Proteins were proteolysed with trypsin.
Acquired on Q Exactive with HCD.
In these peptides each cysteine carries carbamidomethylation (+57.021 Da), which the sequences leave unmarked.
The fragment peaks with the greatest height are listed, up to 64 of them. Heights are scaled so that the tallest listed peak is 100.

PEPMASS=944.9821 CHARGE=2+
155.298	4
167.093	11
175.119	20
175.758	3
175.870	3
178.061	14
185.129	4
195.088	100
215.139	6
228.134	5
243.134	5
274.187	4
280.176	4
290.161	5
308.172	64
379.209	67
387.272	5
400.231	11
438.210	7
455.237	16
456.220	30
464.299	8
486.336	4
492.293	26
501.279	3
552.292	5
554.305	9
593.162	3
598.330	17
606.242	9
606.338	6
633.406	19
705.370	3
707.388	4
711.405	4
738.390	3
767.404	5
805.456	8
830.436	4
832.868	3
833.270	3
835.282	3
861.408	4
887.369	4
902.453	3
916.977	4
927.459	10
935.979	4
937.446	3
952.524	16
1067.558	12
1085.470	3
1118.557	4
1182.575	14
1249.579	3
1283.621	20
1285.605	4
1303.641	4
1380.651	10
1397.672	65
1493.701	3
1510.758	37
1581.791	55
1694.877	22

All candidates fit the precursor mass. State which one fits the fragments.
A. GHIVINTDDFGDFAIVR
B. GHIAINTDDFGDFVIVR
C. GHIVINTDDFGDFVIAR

B, i.e. GHIAINTDDFGDFVIVR. The number of matched b and y ions is 7 for A, 21 for B and 5 for C.

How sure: 0.99
Explained peaks:
| m/z | ion |
|---|---|
| 167.093 | a2 |
| 175.119 | y1 |
| 185.129 | int. IA |
| 195.088 | b2 |
| 228.134 | int. IN |
| 274.187 | y2 |
| 280.176 | a3 |
| 290.161 | b3-H2O |
| 308.172 | b3 |
| 379.209 | b4 |
| 387.272 | y3 |
| 464.299 | a5 |
| 486.336 | y4 |
| 492.293 | b5 |
| 606.338 | b6 |
| 633.406 | y5 |
| 707.388 | b7 |
| 805.456 | y7 |
| 935.979 | precursor-H2O^2 |
| 937.446 | b9 |
| 952.524 | y8 |
| 1067.558 | y9 |
| 1182.575 | y10 |
| 1283.621 | y11 |
| 1380.651 | y12-NH3 |
| 1397.672 | y12 |
| 1510.758 | y13 |
| 1581.791 | y14 |
| 1694.877 | y15 |